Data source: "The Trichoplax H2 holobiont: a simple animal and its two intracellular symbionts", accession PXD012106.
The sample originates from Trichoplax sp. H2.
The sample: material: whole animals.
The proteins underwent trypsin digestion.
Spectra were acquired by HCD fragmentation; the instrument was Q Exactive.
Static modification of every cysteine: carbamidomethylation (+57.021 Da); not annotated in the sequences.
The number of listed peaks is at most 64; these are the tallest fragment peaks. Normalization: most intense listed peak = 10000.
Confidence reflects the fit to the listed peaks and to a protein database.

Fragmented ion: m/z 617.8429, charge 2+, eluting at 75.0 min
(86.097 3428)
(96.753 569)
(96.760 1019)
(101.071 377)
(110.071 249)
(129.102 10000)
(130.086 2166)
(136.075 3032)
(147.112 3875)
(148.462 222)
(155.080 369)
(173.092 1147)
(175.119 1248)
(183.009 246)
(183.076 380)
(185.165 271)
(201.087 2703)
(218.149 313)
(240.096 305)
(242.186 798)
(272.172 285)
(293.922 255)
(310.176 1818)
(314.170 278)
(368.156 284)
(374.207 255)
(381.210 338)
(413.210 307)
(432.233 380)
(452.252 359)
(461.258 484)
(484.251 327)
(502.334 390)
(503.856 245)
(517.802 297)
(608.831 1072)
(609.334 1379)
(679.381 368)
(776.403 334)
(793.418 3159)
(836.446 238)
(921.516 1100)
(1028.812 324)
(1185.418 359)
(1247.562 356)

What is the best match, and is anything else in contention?
EALKNLNAAYK [almost certain]

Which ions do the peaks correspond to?
y1 147.11
y2 310.18
y3 381.21
y4 452.25
y6 679.38
y7 793.42
y8 921.52
y8²⁺ 461.26
y9²⁺ 517.80
b2 201.09
b3 314.17
y1-H2O 129.10
y1-NH3 130.09
b2-H2O 183.08
a2 173.09
precursor-H2O²⁺ 608.83
precursor-NH3²⁺ 609.33
internal LK 242.19
internal NLNA 413.21
imm L/I 86.10
imm Y 136.08

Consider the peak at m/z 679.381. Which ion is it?
m/z 679.381, ion y6, the last 6 residues (LNAAYK), charge 1+.

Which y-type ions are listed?
y1, y2, y3, y4, y6, y7, y8 and y9.